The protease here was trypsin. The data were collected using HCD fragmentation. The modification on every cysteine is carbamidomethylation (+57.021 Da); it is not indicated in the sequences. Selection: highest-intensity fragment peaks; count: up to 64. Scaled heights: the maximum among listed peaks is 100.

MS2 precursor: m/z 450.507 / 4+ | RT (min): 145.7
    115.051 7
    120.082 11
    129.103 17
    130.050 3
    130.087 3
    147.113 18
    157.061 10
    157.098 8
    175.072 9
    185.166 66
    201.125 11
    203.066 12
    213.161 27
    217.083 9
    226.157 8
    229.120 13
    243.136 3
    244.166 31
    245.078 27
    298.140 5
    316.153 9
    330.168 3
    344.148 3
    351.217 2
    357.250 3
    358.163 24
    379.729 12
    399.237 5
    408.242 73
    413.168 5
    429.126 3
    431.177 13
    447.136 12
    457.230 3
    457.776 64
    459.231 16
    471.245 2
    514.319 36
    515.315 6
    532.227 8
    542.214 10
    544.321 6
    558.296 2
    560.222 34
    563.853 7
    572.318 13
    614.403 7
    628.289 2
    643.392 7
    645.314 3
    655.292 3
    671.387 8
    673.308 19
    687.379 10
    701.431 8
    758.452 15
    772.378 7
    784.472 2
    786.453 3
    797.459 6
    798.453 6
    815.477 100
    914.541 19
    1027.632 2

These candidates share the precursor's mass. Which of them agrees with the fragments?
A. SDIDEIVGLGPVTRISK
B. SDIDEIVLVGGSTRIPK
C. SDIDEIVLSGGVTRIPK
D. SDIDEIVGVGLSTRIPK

Choice B (SDIDEIVLVGGSTRIPK). Totals of matched b and y ions: 10 for A, 21 for B, 15 for C and 15 for D.

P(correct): 0.99
Assignments: {"int. GG": 115.051, "y1-H2O+": 129.103, "y1-NH3+": 130.087, "y1+": 147.113, "int. VG": 157.098, "a2+": 175.072, "int. IV-CO": 185.166, "int. DI-CO": 201.125, "b2+": 203.066, "int. IV": 213.161, "int. DE-CO": 217.083, "y2-H2O+": 226.157, "int. DI": 229.120, "int. EI": 243.136, "y2+": 244.166, "int. DE": 245.078, "b3-H2O+": 298.140, "b3+": 316.153, "int. DID": 344.148, "y6++": 351.217, "y3+": 357.250, "int. IDE": 358.163, "y7++": 379.729, "y8-H2O++": 399.237, "y8++": 408.242, "b4-H2O+": 413.168, "b4+": 431.177, "int. DEIV": 457.230, "y9++": 457.776, "int. IDEI": 471.245, "y10++": 514.319, "a5+": 532.227, "b5-H2O+": 542.214, "b5+": 560.222, "y11++": 563.853, "y5+": 614.403, "a6+": 645.314, "b6-H2O+": 655.292, "b6+": 673.308, "y6+": 701.431, "y7+": 758.452, "b7+": 772.378, "y8-H2O+": 797.459, "y8-NH3+": 798.453, "y8+": 815.477, "y9+": 914.541, "y10+": 1027.632}